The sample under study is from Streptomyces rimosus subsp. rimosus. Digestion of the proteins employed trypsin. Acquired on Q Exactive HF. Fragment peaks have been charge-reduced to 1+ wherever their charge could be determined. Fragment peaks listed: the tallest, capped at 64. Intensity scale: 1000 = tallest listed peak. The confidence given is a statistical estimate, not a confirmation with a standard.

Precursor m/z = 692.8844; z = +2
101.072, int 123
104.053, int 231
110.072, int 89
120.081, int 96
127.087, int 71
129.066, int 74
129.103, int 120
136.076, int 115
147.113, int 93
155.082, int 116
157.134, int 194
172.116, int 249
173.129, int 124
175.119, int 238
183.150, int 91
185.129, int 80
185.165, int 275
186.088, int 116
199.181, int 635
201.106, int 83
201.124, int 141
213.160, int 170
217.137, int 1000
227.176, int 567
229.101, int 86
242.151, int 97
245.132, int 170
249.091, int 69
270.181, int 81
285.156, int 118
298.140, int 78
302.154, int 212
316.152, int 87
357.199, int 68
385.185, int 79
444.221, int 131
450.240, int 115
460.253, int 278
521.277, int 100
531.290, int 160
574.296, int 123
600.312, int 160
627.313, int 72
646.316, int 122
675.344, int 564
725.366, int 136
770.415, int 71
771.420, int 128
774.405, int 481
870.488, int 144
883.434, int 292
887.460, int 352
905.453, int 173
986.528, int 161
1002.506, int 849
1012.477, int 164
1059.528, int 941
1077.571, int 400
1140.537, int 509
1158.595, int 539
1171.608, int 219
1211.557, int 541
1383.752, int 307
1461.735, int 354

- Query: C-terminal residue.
  Arginine, i.e. R.

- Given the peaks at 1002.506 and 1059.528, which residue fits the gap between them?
  Observed 57.022, residue mass 57.021, matched to glycine (G).

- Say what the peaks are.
  175.119,y1
460.253,y4
574.296,y5
675.344,y6
774.405,y7
905.453,y8
1002.506,y9
1059.528,y10
1158.595,y11
227.176,b2
444.221,y8-H2O^2
199.181,a2
270.181,internal-IVG
104.053,imm M

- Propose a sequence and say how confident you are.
  LIVGPMVTNPSTR [secure]